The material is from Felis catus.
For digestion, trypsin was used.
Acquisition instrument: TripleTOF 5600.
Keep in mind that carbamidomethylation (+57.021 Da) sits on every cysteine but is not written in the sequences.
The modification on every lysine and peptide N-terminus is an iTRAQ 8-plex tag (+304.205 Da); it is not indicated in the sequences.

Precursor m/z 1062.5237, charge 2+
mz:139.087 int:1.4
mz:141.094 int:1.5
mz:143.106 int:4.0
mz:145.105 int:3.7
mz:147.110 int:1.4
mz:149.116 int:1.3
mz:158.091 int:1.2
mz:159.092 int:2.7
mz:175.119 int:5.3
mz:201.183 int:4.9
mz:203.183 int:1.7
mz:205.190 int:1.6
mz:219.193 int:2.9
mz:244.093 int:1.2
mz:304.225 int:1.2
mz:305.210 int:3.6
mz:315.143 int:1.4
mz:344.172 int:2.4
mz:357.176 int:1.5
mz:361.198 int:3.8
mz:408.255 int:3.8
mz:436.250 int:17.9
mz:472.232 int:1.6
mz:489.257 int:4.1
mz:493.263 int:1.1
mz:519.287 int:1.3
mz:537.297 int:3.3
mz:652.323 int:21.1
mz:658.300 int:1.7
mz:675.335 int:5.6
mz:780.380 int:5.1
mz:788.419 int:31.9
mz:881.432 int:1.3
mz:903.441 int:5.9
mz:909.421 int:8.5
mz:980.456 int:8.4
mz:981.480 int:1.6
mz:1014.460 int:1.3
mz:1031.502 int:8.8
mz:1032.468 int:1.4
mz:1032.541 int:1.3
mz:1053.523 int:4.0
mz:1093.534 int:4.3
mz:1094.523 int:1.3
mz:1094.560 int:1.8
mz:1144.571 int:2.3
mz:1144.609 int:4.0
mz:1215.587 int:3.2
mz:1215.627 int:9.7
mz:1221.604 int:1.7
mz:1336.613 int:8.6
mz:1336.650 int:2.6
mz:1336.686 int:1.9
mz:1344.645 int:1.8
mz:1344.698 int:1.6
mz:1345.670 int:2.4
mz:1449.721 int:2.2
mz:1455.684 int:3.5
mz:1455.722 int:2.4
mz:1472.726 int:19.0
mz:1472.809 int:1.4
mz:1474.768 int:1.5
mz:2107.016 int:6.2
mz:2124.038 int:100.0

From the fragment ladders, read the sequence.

Neutral precursor mass: 2123.033 Da, from m/z 1062.5237 at charge 2+.

Start at 19.018 (water plus a proton) and follow the y series from the C-terminus:
y1 175.119: +156.101 = R
y2 361.198: +186.079 = W
y3 489.257: +128.059 = Q
y4 675.335: +186.078 = W
y5 788.419: +113.084 = L/I
y6 903.441: +115.022 = D
y7 1031.502: +128.061 = Q
y9 1215.627: +184.125 = tentatively A + L/I, order unknown
y11 1472.726: +257.099 = tentatively A + W, or C(+57.02) + P, or E + Q, order unknown
Final y -> MH+: 651.31 = a stretch that the mass alone does not identify

b ladder, read from the N-terminal end, beginning with a proton (1.007):
b1 436.250: +435.243 = M with the terminal +304.21
b2 537.297: +101.047 = T
b3 652.323: +115.026 = D
b4 780.380: +128.057 = Q
b5 909.421: +129.041 = E
b6 980.456: +71.035 = A
b7 1093.534: +113.078 = L/I
b8 1221.604: +128.070 = Q
b9 1336.650: +115.046 = D
b10 1449.721: +113.071 = L/I

MTDQEAIQDLWQWR is the matched peptide, and its calculated mass is 2123.041 Da. The mass differences alone cannot distinguish L from I.

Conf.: confident
Assigned peaks: 158.09 is y1-NH3, 159.09 is imm W, 175.12 is y1, 244.09 is internal-DQ, 305.21 is whole tag, 315.14 is internal-WQ, 344.17 is y2-NH3, 357.18 is internal-IQD, 361.20 is y2, 408.26 is a1, 436.25 is b1, 472.23 is y3-NH3, 489.26 is y3, 519.29 is b2-H2O, 537.30 is b2, 652.32 is b3, 658.30 is y4-NH3, 675.34 is y4, 780.38 is b4, 788.42 is y5, 881.43 is a5, 903.44 is y6, 909.42 is b5, 980.46 is b6, 1014.46 is y7-NH3, 1031.50 is y7, 1053.52 is precursor-H2O^2, 1093.53 is b7, 1144.61 is y8, 1215.63 is y9, 1221.60 is b8, 1336.65 is b9, 1344.65 is y10, 1449.72 is b10, 1455.68 is y11-NH3, 1472.73 is y11, 2124.04 is precursor